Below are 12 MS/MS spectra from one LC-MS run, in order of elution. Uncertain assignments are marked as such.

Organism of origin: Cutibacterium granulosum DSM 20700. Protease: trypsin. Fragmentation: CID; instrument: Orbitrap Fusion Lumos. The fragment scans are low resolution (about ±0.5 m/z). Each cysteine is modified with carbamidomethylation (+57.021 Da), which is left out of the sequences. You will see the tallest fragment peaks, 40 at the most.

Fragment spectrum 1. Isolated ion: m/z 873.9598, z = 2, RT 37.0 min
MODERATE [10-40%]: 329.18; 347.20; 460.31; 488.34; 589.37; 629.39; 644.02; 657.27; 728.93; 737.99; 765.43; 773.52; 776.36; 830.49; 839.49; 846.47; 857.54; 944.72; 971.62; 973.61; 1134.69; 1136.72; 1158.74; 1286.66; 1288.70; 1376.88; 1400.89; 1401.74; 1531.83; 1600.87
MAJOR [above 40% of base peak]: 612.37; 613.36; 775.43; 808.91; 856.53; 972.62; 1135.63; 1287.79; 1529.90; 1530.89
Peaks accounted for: y3 = 347.20, y4 = 460.31, y5 = 589.37, y7 = 775.43, y10 = 1134.69, y12 = 1376.88, b8 = 972.62, b10 = 1158.74, b11 = 1287.79, b12 = 1400.89, b13 = 1529.90, b13²⁺ = 765.43, b14 = 1600.87, y3-H2O = 329.18, a8 = 944.72, b7-NH3 or y8-H2O = 856.53, y7+i = 776.36, b8+i = 973.61, b11+i = 1288.70, b12+i = 1401.74, b13+i = 1530.89
Best match: VRDLQ(deam)PYVGEEIEAK, more likely than not, 80%; alternatively something else, less likely, 20%

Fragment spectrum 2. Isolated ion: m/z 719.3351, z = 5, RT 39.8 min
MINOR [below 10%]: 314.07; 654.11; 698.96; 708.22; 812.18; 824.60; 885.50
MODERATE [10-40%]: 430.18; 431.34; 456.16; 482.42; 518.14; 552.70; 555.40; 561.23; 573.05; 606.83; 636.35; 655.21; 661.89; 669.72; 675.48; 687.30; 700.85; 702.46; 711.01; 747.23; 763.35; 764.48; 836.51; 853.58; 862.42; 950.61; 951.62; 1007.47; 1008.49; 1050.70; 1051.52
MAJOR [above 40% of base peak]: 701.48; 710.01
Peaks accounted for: y8 = 885.50, y22³⁺ = 824.60, y23³⁺ = 853.58, b6 = 636.35, b8 = 862.42, b9²⁺ = 482.42, b11²⁺ = 561.23
Best match: GHKPSEPETASWNAPWGAGRPGWHLECSAM(ox)SGK at M+1, more likely than not, 80%; alternatively something else, less likely, 20%

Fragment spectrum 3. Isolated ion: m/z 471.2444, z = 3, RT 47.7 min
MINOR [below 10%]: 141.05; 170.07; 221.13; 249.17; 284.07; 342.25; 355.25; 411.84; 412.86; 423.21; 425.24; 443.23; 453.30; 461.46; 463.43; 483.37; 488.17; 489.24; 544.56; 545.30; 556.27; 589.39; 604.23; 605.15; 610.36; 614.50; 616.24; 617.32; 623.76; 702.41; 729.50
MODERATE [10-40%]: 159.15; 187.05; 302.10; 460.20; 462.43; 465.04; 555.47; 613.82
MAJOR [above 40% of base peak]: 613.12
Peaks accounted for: y4²⁺ = 249.17, y5 = 610.36, y6²⁺ = 355.25, y7²⁺ = 411.84, y8²⁺ = 462.43, y9²⁺ = 555.47, y10²⁺ = 613.12, b2 = 187.05, b3 = 302.10, b4 = 488.17, b6 = 702.41, b3-H2O = 284.07, a4 = 460.20, precursor-H2O³⁺ = 465.04, immonium W = 159.15
Best match: GEDWTLVLHANR at M+1, almost certain, 99%
Elemental formula: C62H95N19O19 | Taxon: Cutibacterium granulosum | Residues whose order the peaks leave open: G1-E2, H9-R12

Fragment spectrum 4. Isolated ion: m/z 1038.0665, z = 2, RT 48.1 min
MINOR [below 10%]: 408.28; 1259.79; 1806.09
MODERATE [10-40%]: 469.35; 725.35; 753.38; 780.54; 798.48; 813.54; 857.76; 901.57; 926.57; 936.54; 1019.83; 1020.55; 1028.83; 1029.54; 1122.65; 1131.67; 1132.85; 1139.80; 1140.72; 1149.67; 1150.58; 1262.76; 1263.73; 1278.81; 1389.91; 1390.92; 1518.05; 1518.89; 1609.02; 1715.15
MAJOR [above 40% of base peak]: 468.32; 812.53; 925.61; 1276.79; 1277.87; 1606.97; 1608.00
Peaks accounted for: y4 = 468.32, y6 = 725.35, y7 = 812.53, y8 = 925.61, y10 = 1139.80, y11 = 1276.79, y12 = 1389.91, y15 = 1715.15, b9 = 936.54, b11 = 1150.58, b15 = 1608.00, y11-NH3 = 1259.79, b10-NH3 = 1020.55, b11-H2O = 1132.85, y16²⁺ or b17²⁺ = 901.57, y10-NH3 or a11 = 1122.65, y4+i = 469.35, y7+i = 813.54, y8+i = 926.57, y10+i = 1140.72, y12+i = 1390.92, b15+i = 1609.02
Best match: TATSPVQ(deam)IHTLLSQEPPVR, more likely than not, 65%; alternatively TATSPVQIHTLLSQEPPVR at M+1, less likely, 20%
Either deamidation, or the instrument picked a heavier isotope.
Taxon: Cutibacterium granulosum

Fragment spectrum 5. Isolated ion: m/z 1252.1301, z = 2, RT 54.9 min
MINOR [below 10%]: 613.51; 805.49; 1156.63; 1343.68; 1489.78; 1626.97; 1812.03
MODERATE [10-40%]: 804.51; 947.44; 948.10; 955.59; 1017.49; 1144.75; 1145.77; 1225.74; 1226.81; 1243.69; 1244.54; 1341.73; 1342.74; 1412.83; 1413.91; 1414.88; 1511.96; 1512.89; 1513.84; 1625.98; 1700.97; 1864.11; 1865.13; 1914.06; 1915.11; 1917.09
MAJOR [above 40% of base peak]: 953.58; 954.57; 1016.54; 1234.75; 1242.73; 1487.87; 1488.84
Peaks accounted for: y5 = 613.51, y9 = 953.58, y13 = 1341.73, y14 = 1412.83, y15 = 1511.96, y12-NH3 = 1225.74, y19-H2O²⁺ = 954.57, b17-NH3 = 1700.97, b11-NH3 or y22²⁺ = 1144.75
Best match: TLAQYDADIVAVSSDPATATVTHR at M+1, highly likely, 85%; alternatively something else, less likely, 15%
Elemental formula: C107H172N30O39 | Residues whose order the peaks leave open: T1-I9, V12-D15, P16-A19, T20-R24

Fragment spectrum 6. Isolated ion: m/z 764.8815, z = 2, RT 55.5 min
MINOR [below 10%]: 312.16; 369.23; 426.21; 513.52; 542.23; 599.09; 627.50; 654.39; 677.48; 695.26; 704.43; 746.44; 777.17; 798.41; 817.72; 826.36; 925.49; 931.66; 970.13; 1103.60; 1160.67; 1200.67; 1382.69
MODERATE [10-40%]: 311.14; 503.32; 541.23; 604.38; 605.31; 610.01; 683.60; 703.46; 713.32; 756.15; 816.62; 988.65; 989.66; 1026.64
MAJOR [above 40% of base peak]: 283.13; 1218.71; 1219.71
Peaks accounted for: y5 = 503.32, y6 = 604.38, y7 = 703.46, y8 = 816.62, y9 = 931.66, y10 = 988.65, y11 = 1103.60, y12 = 1218.71, y12²⁺ = 610.01, y13²⁺ = 683.60, b2 = 311.14, b3 = 426.21, b4 = 541.23, b6 = 713.32, b7 = 826.36, b8 = 925.49, b9 = 1026.64, b13 = 1382.69, y12-H2O = 1200.67, b6-H2O = 695.26, a2 = 283.13, precursor-H2O²⁺ = 756.15, b4+i = 542.23, y6+i = 605.31, y7+i = 704.43, y8+i = 817.72, y10+i = 989.66, y12+i = 1219.71
Best match: YFN(deam)DGDIVTGTVVK, almost certain, 99%
Elemental formula: C69H105N15O24 | Taxon: Cutibacterium granulosum | Residues whose order the peaks leave open: G10-V13

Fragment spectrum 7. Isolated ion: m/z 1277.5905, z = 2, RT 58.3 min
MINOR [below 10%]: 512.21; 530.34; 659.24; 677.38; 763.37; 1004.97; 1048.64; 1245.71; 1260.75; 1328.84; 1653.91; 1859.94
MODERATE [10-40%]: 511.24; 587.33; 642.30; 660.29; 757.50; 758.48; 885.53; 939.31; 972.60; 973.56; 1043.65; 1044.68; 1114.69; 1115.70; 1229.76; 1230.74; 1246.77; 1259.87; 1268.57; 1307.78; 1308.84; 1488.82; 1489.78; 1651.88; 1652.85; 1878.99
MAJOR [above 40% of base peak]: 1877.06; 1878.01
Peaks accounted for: y5 = 530.34, y6 = 587.33, y8 = 757.50, y9 = 885.53, y10 = 972.60, y11 = 1043.65, y12 = 1114.69, y13 = 1229.76, y14 = 1328.84, y15 = 1488.82, y16 = 1651.88, y18 = 1877.06, y18²⁺ = 939.31, b6 = 677.38, y18-NH3 = 1859.94, b6-H2O = 659.24, b6-NH3 = 660.29, b9-NH3 = 1048.64, y8+i = 758.48, y10+i = 973.56, y11+i = 1044.68, y12+i = 1115.70, y13+i = 1230.74, y15+i = 1489.78, y16+i = 1652.85, y18+i = 1878.01
Best match: QANMTMPQYCVDAASQGLGGLQGR at M+1, highly likely, 90%; alternatively QANMTMPQ(deam)YCVDAASQGLGGLQGR, less likely, 10%
Either deamidation, or the instrument picked a heavier isotope.
Elemental formula: C104H169N33O36S3 | Taxon: Cutibacterium granulosum | Residues whose order the peaks leave open: Q1-M6, P7-Q8, G17-L18, G20-R24

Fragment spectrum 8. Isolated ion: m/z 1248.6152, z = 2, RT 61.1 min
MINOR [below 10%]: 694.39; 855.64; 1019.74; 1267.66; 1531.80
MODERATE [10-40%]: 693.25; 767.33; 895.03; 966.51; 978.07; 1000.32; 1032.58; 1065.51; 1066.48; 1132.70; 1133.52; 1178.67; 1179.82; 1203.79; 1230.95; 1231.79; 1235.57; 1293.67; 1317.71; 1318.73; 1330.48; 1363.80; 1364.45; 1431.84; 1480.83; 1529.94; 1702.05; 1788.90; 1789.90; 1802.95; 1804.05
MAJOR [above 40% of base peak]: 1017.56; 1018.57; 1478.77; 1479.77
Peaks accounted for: y9 = 1017.56, y10 = 1132.70, y11 = 1203.79, y12 = 1317.71, y14 = 1529.94, y17 = 1802.95, b9 = 966.51, b10 = 1065.51, b11 = 1178.67, b13 = 1363.80, b14 = 1478.77, y10+i = 1133.52, y17+i = 1804.05
Best match: GHVWNVTGDVLNADPSSLEISER at M+1, highly likely, 90%
Elemental formula: C107H167N31O38 | Taxon: Cutibacterium granulosum | Residues whose order the peaks leave open: G1-V6, T7-D9, P15-R23

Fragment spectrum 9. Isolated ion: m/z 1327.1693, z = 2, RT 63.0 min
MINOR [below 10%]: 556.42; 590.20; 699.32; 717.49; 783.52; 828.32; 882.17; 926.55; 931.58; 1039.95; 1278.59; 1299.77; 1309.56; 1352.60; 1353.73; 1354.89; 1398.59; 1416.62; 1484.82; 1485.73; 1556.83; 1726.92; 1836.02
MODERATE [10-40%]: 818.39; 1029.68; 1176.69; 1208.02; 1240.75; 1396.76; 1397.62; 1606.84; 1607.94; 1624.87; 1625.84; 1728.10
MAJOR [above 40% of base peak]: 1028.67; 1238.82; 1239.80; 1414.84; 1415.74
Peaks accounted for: y6 = 717.49, y7 = 818.39, y8 = 931.58, y9 = 1028.67, y11 = 1238.82, y13 = 1484.82, y16 = 1728.10, y23²⁺ = 1208.02, b9 = 926.55, b14 = 1415.74, b16 = 1625.84, b18 = 1836.02, b14-H2O = 1397.62, y9+i = 1029.68, y11+i = 1239.80, b14-H2O+i = 1398.59, b14+i = 1416.62, y13+i = 1485.73
Best match: HTPSVTGFVGN(deam)AMDPIPLTQDEVVK, about even, 55%; alternatively HTPSVTGFVGNAMDPIPLTQDEVVK at M+1, less likely, 30%
Either deamidation, or the instrument picked a heavier isotope.
Taxon: Cutibacterium granulosum

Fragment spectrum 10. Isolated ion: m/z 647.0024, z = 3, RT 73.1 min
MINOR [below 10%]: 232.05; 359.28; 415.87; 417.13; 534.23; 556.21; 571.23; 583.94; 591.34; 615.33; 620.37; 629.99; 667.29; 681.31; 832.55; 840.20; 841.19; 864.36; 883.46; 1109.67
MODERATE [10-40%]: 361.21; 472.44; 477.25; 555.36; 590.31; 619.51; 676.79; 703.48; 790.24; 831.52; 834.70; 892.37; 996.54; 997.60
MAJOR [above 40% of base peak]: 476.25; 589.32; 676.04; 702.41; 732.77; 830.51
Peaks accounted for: y2 = 232.05, y3 = 361.21, y4 = 476.25, y5 = 589.32, y6 = 702.41, y7 = 830.51, y7²⁺ = 415.87, y8²⁺ = 472.44, y11²⁺ = 629.99, b5 = 534.23, b6 = 681.31, b8 = 883.46, b9 = 996.54, b10 = 1109.67, b10²⁺ = 555.36, b11²⁺ = 619.51, b12²⁺ = 676.04, b13²⁺ = 732.77, b14²⁺ = 790.24, y5-H2O = 571.23, b12-H2O²⁺ or b12-NH3²⁺ = 667.29, y4+i = 477.25, y5+i = 590.31, y7+i = 831.52, b9+i = 997.60
Best match: AHPDIFN(deam)SLLQILDEGR, highly likely, 95%
Elemental formula: C86H135N23O28 | Residues whose order the peaks leave open: A1-I5, N7-S8, G16-R17

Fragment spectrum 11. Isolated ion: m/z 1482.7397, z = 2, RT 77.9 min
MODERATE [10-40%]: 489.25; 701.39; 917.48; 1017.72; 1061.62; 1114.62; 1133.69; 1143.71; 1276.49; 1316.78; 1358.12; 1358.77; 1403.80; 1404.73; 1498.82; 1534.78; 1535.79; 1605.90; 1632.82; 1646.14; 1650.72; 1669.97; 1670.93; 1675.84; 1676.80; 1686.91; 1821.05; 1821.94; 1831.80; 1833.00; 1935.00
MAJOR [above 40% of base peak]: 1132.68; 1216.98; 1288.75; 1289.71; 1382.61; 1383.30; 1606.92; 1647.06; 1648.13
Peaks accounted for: y5 = 489.25, y7 = 701.39, y10 = 1061.62, y11 = 1132.68, y13 = 1288.75, y14 = 1403.80, y15 = 1534.78, y16 = 1605.90, y18 = 1821.05, y24²⁺ = 1216.98, y27²⁺ = 1382.61, b11 = 1143.71, b13 = 1358.77, b16 = 1675.84, b18 = 1831.80, y11-H2O = 1114.62, y11+i = 1133.69, y14+i = 1404.73, y15+i = 1535.79, y16+i = 1606.92
Best match: LSPSFPSQGELSQAMDGVATCVLVAAAEK at M+1, more likely than not, 75%; alternatively LSPSFPSQGELSQ(deam)AMDGVATCVLVAAAEK, less likely, 10%
Either deamidation, or the instrument picked a heavier isotope.
Taxon: Cutibacterium granulosum

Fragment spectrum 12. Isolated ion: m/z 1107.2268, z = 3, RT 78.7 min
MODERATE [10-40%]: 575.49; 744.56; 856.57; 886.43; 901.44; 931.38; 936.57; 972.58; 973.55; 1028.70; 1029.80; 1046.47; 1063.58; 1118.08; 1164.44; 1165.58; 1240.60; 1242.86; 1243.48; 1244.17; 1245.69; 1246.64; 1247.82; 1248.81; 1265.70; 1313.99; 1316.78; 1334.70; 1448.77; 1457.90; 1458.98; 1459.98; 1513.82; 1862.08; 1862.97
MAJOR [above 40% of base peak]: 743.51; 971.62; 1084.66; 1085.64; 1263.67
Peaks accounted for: y5 = 575.49, y7 = 743.51, y8 = 856.57, y9 = 971.62, y10 = 1084.66, y11 = 1247.82, y13 = 1457.90, y17²⁺ = 936.57, y19²⁺ = 1028.70, b9 = 1063.58, b11 = 1263.67, b12 = 1334.70, b17²⁺ = 931.38, b20²⁺ = 1118.08, b9-NH3 = 1046.47, b11-H2O = 1245.69, y22²⁺ or b10 = 1164.44, y7+i = 744.56, y9+i = 972.58, y10+i = 1085.64, b11-H2O+i = 1246.64, y11+i = 1248.81, y13+i = 1458.98
Best match: DFMLENQNATVALNEGNPLYIDLPASVELK at M+1, highly likely, 90%
Elemental formula: C147H232N36O49S | Taxon: Cutibacterium granulosum | Residues whose order the peaks leave open: D1-A9, T10-V11, N14-N17, P18-L19, P24-A25, S26-K30